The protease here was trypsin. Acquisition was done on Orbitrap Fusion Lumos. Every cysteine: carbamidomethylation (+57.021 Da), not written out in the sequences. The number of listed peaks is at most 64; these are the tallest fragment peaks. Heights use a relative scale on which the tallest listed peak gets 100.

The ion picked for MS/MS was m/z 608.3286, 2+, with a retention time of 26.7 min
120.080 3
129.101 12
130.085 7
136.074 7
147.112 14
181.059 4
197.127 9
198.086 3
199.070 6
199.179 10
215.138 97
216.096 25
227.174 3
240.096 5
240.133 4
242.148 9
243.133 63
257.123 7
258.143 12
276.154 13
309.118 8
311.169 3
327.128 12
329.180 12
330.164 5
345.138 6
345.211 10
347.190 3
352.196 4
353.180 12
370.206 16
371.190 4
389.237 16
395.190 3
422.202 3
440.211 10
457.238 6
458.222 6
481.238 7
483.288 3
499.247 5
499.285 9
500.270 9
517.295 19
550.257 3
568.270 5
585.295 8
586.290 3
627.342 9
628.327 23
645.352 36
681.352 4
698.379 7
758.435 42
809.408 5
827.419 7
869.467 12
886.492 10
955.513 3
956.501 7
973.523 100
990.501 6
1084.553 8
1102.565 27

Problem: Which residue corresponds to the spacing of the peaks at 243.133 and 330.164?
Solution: With a residue mass of 87.032, serine (S) matches the gap of 87.031.

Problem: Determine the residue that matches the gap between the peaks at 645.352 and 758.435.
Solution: The peaks are 113.083 apart, matching leucine or isoleucine (L/I) with residue mass 113.084.

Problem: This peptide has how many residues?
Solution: Residue count: 10.

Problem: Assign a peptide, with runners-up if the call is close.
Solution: IESQIQQLEK (confidence 99%)

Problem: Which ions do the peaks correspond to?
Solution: y(1) +K 147.112; y(2) +E 276.154; y(3) +L 389.237; y(4) +Q 517.295; y(5) +Q 645.352; y(6) +I 758.435; y(7) +Q 886.492; y(8) +S 973.523; y(9) +E 1102.565; b(2) +IE 243.133; b(3) +S 330.164; b(4) +Q 458.222; b(7) +IQQ 827.419; y(1)-H2O 129.101; y(1)-NH3 130.085; y(2)-H2O 258.143; y(4)-H2O 499.285; y(4)-NH3 500.270; y(5)-H2O 627.342; y(5)-NH3 628.327; y(7)-NH3 869.467; y(8)-H2O 955.513; y(8)-NH3 956.501; y(9)-H2O 1084.553; b(4)-H2O 440.211; b(6)-H2O 681.352; b(7)-H2O 809.408; a(2) 215.138; SQ-H2O internal 198.086; SQ internal 216.096; QI internal 242.148; QQ internal 257.123; SQI-H2O internal 311.169; ESQ-H2O internal 327.128; SQI internal 329.180; ESQ internal 345.138; QLE-H2O internal 353.180; QIQ internal 370.206; QLE internal 371.190; SQIQ internal 457.238; IQQL internal 483.288; QQLE internal 499.247

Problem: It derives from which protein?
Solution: Probable ATP-binding protein YbiT (Fjoh_1860, A5FIR9), residues 576 to 585.

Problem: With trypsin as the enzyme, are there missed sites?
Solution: None present.

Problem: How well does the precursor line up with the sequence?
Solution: Theoretical m/z 608.3326; mass error -6.6 ppm.

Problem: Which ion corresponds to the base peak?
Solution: The ion observed at m/z 973.523 is y(8). It represents the last 8 residues (SQIQQLEK), charge 1+.